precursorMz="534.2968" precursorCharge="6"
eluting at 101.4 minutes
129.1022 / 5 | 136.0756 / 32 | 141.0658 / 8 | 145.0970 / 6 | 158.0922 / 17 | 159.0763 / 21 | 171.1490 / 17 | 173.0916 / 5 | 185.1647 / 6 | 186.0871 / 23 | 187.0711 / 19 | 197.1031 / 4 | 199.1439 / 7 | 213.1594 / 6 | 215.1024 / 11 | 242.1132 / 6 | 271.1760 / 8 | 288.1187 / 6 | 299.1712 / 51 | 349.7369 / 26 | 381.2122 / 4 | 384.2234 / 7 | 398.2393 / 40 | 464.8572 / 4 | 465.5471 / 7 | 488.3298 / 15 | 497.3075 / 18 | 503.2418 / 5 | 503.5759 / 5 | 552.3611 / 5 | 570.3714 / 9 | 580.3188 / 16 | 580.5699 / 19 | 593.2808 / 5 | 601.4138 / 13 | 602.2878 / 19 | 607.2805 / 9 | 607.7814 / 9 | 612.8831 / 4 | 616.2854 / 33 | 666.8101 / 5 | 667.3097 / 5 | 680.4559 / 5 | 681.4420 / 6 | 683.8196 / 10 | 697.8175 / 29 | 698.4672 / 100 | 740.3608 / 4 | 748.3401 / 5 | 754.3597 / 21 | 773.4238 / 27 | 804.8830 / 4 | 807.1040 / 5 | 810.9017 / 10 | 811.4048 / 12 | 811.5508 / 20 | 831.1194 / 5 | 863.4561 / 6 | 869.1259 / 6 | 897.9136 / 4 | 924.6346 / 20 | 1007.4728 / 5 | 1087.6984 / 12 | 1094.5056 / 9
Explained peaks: {"y4": 488.3298, "y5": 601.4138, "y6": 698.4672, "y6 2+": 349.7369, "y7": 811.5508, "y8": 924.6346, "y9": 1087.6984, "y10 2+": 612.8831, "y18 3+": 773.4238, "y19 3+": 807.1040, "y21 3+": 869.1259, "b2": 186.0871, "b3": 299.1712, "b4": 398.2393, "b5": 497.3075, "y1-H2O": 129.1022, "y6-NH3": 681.4420, "b4-NH3": 381.2122, "a2": 158.0922, "a3": 271.1760, "int(AT-CO)": 145.0970, "int(DA-CO)": 159.0763, "int(VV-CO)": 171.1490, "int(AT)": 173.0916, "int(IV-CO)": 185.1647, "int(DA)": 187.0711, "int(VV)": 199.1439, "int(IV)": 213.1594, "int(VD)": 215.1024, "int(DAT)": 288.1187, "int(PLGRK)": 552.3611, "imm. Y": 136.0756}
Proposed sequence: NAIVVVDATPFRQWYESHYLLPLGRKK
Probability: 0.99
Modifications: none
Precursor mass error: +2.4 ppm
Explained intensity: 65%
Precursor neutral mass: 3199.737 Da
Order taken from the database: N1-A2, D7-A8, P10-S17, G24-K27

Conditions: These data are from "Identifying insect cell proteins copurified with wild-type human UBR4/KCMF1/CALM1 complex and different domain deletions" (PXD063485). The origin of the sample is Trichoplusia ni. Experimental condition: strain: High Five cells; material: purified recombinant human UBR4/KCMF1/CALM1 complex with copurified insect proteins; extract: HisTrap affinity and size-exclusion purification. Digestion was done with trypsin. Fragmentation: HCD; instrument: Orbitrap Exploris 480.